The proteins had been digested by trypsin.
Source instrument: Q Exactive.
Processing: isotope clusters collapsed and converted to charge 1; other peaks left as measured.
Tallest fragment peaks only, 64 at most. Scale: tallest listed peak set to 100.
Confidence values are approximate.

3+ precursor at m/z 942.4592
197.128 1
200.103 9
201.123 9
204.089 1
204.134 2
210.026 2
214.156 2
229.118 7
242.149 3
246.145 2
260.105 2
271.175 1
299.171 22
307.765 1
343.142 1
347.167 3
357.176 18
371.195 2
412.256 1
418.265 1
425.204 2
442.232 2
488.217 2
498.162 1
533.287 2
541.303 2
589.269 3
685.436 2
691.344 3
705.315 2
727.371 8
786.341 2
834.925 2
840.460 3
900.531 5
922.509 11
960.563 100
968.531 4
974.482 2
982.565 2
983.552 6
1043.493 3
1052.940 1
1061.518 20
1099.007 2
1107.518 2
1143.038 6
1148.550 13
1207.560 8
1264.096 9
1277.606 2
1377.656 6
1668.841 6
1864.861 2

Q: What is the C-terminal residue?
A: The residue is lysine (K).

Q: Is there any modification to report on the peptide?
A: Yes, it is modified: carbamidomethylation on C8, carbamidomethylation on C12 and carbamidomethylation on H19.

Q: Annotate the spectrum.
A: 299.171 b3 | 201.123 y4-NH3 2+ | 1264.096 y21 2+ | 1207.560 y20 2+ | 727.371 y6 | 1143.038 y19 2+ | 1668.841 y14 | 968.531 y8 | 840.460 y7 | 1043.493 y17 2+ | 442.232 internal AQLE | 834.925 y14 2+ | 541.303 b5 | 1107.518 y18 2+ | 204.134 y2 | 533.287 y5 | 1099.007 y18-NH3 2+ | 371.195 internal QLE | 418.265 y4 | 271.175 a3 | 412.256 b4

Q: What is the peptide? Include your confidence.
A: VAQLEAQC[Carbamidomethyl]QEPC[Carbamidomethyl]KDTVQIH[Carbamidomethyl]DITGK
Probability correct: 85%

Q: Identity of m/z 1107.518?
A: m/z 1107.518 is y18 2+: the last 18 residues (QCQEPCKDTVQIHDITGK), charge 2+.